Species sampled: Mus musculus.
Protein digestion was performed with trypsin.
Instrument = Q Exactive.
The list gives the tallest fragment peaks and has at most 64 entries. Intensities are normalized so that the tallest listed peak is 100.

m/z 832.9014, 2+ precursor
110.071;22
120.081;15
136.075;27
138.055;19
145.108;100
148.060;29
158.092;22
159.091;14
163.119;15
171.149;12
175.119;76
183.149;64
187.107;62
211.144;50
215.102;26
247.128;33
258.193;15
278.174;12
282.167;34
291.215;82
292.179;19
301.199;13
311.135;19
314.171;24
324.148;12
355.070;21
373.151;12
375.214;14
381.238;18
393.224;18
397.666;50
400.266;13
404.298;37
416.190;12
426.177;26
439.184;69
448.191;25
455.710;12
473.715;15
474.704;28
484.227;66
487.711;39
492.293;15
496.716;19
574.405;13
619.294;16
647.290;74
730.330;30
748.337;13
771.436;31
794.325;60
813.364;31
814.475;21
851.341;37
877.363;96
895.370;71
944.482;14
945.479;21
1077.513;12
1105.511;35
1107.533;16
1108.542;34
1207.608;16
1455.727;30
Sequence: (itraq4)-HSDYM(ox)TPLVVDVE
Reliability: 0.99
Modifications: an iTRAQ 4-plex tag on the N-terminus and oxidation on M5 | Molecular formula: C70[13C]3H113N16[15N]O25S | Calculated mass: 1663.7885 Da | Protein match: Ciliary microtubule associated protein 1A (Cimap1a, Q920N1) | Taxon: Mus musculus
Annotation: y1 at 148.060; y2 at 247.128; b1 at 282.167; b3 at 484.227; b4 at 647.290; b5 at 794.325; b6 at 895.370; b6 2+ at 448.191; b7 2+ at 496.716; b8 at 1105.511; b5-CH4SO at 730.330; b6-H2O at 877.363; b6-H2O 2+ at 439.184; b7-H2O 2+ at 487.711; a4 at 619.294; a8 at 1077.513; internal VVD at 314.171; H immonium at 110.071; Y immonium at 136.075; tag ion at 145.108